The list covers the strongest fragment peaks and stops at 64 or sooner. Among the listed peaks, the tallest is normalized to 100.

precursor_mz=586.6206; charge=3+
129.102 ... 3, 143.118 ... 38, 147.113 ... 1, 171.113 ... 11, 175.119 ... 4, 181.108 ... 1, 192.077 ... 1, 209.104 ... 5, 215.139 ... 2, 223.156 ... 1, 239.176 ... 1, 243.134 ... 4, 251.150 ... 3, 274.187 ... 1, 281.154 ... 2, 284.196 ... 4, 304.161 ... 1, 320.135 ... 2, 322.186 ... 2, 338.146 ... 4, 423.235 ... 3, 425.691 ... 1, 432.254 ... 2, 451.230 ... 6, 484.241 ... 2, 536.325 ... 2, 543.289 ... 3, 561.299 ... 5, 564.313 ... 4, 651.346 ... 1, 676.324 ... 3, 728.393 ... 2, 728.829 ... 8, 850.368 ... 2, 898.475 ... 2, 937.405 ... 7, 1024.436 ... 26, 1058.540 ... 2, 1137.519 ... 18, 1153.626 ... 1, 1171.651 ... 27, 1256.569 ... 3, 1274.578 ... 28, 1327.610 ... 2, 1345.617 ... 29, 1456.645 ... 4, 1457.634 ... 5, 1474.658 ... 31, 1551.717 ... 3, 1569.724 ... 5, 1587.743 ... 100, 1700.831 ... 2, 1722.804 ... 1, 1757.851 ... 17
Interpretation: GILEAHLSSC[+71.0371]DEKER
Probability: 90%
Elemental formula: C72H120N22O27S; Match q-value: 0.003
Peak annotations: 175.119 = y_1; 304.161 = y_2; 432.254 = y_3; 561.299 = y_4; 281.154 = y_4^2+; 676.324 = y_5; 850.368 = y_6; 425.691 = y_6^2+; 937.405 = y_7; 1024.436 = y_8; 1137.519 = y_9; 1274.578 = y_10; 1345.617 = y_11; 1474.658 = y_12; 1587.743 = y_13; 1700.831 = y_14; 171.113 = b_2; 284.196 = b_3; 543.289 = y_4-18; 1256.569 = y_10-18; 1327.610 = y_11-18; 1456.645 = y_12-18; 1457.634 = y_12-17; 728.829 = y_12-18^2+; 1569.724 = y_13-18; 143.118 = a_2; 1757.851 = prec; 181.108 = internal AH-28; 209.104 = internal AH; 215.139 = internal LE-28; 223.156 = internal HL-28; 243.134 = internal LE; 251.150 = internal HL; 320.135 = internal EAH-18; 322.186 = internal AHL; 338.146 = internal EAH; 451.230 = internal LEAH

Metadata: The biological material was derived from Arabidopsis thaliana. Sample conditions: strain: Col-0; material: root; treatment: biotin 150 µM, 1 h; extract: streptavidin pull-down of biotinylated proteins. The digesting enzyme was trypsin. Data were collected on Q Exactive HF. Charge deconvolution was applied to those fragments whose charge was readable.